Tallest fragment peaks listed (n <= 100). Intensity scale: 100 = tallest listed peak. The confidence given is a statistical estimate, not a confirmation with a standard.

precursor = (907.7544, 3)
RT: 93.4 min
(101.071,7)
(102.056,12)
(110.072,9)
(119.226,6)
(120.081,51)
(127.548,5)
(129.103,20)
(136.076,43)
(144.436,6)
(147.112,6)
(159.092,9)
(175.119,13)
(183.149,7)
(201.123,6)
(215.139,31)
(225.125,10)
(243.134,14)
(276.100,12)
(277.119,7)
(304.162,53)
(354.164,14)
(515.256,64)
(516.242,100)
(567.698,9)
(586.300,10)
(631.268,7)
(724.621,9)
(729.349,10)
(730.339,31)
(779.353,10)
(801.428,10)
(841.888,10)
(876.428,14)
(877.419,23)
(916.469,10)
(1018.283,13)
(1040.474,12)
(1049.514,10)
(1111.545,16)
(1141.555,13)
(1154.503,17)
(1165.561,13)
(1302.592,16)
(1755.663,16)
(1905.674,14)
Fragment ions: {"y1 +R": 175.119, "y2 +E": 304.162, "y4 +PN[Deamidated]": 516.242, "y5 +D": 631.268, "y6 +V": 730.339, "y8 +YF": 1040.474, "b2 +EL": 243.134, "b2-18": 225.125, "b3-18": 354.164, "a1": 102.056, "a2": 215.139, "int TV": 201.123, "imm(F)": 120.081, "imm(Y)": 136.076}
Suggested sequence: ELESC[Carbamidomethyl]FPIKDTVFDYFVDPN[Deamidated]ER
Assignment confidence: 90%
Calculated mass: 2720.2316 Da
Matched intensity: 50%
Cleavages seen: 7 of 21
Residues the ladder does not order: E1-L2, E3-D14, Y15-F16, P19-N20

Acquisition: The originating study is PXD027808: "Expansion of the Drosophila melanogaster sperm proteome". Material from Drosophila melanogaster was analysed. Experimental condition: strain: w1118; material: sperm from seminal vesicles; time: 7 days old; medium: cornmeal medium. The digesting enzyme was trypsin. Run on Q Exactive.